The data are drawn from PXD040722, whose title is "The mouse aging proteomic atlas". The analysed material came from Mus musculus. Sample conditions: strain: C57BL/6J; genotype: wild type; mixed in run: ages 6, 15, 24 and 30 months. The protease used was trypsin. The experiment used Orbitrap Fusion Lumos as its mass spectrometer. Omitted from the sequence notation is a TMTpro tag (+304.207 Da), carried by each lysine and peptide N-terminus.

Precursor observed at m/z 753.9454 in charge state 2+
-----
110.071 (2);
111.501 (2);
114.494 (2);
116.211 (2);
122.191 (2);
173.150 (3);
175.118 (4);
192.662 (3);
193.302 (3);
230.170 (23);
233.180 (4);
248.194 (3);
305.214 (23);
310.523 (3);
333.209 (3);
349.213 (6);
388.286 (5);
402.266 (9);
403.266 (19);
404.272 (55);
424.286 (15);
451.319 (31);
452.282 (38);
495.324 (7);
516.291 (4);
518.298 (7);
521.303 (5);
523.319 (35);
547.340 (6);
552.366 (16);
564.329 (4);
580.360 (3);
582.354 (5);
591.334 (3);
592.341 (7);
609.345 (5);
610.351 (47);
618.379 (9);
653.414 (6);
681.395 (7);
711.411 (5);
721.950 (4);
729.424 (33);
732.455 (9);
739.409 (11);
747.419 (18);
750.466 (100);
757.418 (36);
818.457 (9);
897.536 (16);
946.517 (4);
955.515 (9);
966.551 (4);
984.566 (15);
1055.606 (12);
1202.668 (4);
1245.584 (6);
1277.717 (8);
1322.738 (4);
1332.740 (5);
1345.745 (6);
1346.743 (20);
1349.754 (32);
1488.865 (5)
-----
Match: FASFPTTK, probability 0.99
Mods: only the fixed ones; Molecular formula: C59[13C]14H113N11[15N]4O18; Calculated mass: 1505.8739 Da; Mass error: +1.5 ppm; Matched intensity: 59%; Precursor neutral mass: 1505.876 Da; Termini: one end was not made by the enzyme
Marked peaks: {"y1": 451.319, "y2": 552.366, "y3": 653.414, "y4": 750.466, "y5": 897.536, "y6": 984.566, "y7": 1055.606, "b1": 452.282, "b2": 523.319, "b3": 610.351, "b4": 757.418, "b6": 955.515, "y4-H2O": 732.455, "y6-H2O": 966.551, "b3-H2O": 592.341, "b4-H2O": 739.409, "a1": 424.286, "a2": 495.324, "a3": 582.354, "a4": 729.424, "tag ion": 305.214}